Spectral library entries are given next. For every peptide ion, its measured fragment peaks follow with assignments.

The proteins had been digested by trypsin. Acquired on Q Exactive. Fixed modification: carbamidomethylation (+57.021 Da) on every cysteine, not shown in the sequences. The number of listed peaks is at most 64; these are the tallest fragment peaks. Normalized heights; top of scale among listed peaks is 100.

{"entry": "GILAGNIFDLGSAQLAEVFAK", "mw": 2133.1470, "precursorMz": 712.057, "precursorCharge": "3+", "mz": [1120.578, 777.446, 664.362, 593.330, 524.270, 464.288, 392.179, 365.218, 356.194, 284.196, 243.109, 218.150, 171.113, 147.113, 143.118, 129.102, 120.081], "RelativeIntensity": [31, 62, 100, 21, 16, 27, 18, 32, 17, 50, 18, 16, 33, 16, 80, 18, 61], "ion": ["", "y7", "y6", "y5", "", "y4", "", "y3", "int. LAGN", "b3", "int. AGN", "y2", "b2", "y1", "a2", "y1-18", "Imm-F"]}
Certainty: 0.99

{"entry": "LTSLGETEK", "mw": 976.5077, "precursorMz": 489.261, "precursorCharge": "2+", "mz": [874.420, 864.429, 863.404, 846.418, 763.385, 748.352, 745.373, 734.354, 676.352, 676.235, 574.286, 563.267, 552.271, 545.257, 506.242, 480.719, 474.541, 470.228, 446.295, 418.994, 414.707, 399.150, 377.204, 359.191, 343.201, 327.644, 288.118, 284.159, 276.156, 266.150, 260.197, 258.145, 240.134, 234.145, 230.114, 230.077, 215.139, 213.087, 203.122, 202.083, 201.124, 197.129, 195.076, 187.144, 185.056, 184.072, 175.119, 173.129, 171.113, 171.076, 169.134, 152.107, 147.113, 143.081, 142.123, 130.086, 129.102, 125.108, 120.081, 110.072, 102.055], "RelativeIntensity": [6, 41, 10, 5, 100, 12, 10, 10, 26, 3, 12, 57, 10, 4, 3, 4, 5, 4, 6, 4, 5, 3, 34, 4, 4, 5, 4, 20, 16, 5, 11, 16, 4, 5, 13, 11, 31, 5, 5, 10, 13, 22, 3, 61, 4, 4, 14, 16, 3, 3, 10, 20, 36, 3, 34, 23, 42, 10, 5, 10, 10], "ion": ["", "y8", "", "y8-18", "y7", "", "y7-18", "", "y6", "", "", "y5", "", "y5-18", "y4", "", "", "", "", "", "", "", "y3", "y3-18", "", "", "int. GET", "b3-18", "y2", "", "", "y2-18", "", "", "", "", "b2", "", "", "", "int. SL", "b2-18", "", "a2", "", "", "", "int. SL-28", "int. LG", "", "", "", "y1", "", "", "y1-17", "y1-18", "", "", "", "Imm-E"]}
Certainty: 0.99